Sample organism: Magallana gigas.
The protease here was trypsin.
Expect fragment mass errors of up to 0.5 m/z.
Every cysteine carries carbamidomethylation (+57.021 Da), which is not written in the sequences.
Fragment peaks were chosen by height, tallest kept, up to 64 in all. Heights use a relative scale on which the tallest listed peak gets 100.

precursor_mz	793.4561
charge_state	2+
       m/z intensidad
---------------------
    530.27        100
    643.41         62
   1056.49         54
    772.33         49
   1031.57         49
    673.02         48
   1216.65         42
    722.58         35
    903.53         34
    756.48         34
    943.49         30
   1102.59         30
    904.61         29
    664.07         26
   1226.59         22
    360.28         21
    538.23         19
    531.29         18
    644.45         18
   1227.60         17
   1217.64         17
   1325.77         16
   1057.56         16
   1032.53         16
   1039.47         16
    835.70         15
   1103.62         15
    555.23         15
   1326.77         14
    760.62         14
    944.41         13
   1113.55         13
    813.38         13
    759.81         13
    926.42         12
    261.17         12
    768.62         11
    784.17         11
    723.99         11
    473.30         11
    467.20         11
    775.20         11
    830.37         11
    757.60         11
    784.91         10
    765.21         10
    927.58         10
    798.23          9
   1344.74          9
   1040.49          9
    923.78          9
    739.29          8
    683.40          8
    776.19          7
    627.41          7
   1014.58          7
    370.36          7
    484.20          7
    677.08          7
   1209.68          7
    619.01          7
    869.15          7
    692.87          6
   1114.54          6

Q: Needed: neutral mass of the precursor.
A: Mass (neutral) 1584.898 Da, computed as (m/z − 1.00728) × 2.

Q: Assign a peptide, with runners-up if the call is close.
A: AAVQNAQFIIGLVNK
Reliability: very high, 99%

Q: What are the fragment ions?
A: 261.17 y2, 360.28 y3, 467.20 b5-NH3, 473.30 y4, 484.20 b5, 530.27 y5, 531.29 y5 M+1, 538.23 b6-NH3, 555.23 b6, 643.41 y6, 644.45 y6 M+1, 673.02 y12²⁺, 683.40 b7, 722.58 y13²⁺, 756.48 y7, 757.60 y7 M+1, 813.38 b8-NH3, 830.37 b8, 903.53 y8, 926.42 b9-NH3, 943.49 b9, 944.41 b9 M+1, 1014.58 y9-NH3, 1031.57 y9, 1032.53 y9 M+1, 1039.47 b10-NH3, 1040.49 b10-NH3 M+1, 1056.49 b10, 1057.56 b10 M+1, 1102.59 y10, 1103.62 y10 M+1, 1113.55 b11, 1114.54 b11 M+1, 1209.68 b12-NH3, 1216.65 y11, 1217.64 y11 M+1, 1226.59 b12, 1227.60 b12 M+1, 1325.77 b13, 1326.77 b13 M+1, 1344.74 y12

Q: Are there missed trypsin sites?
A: None.

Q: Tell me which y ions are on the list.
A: y2, y3, y4, y5, y6, y7, y8, y9, y10, y11, y12 and y13.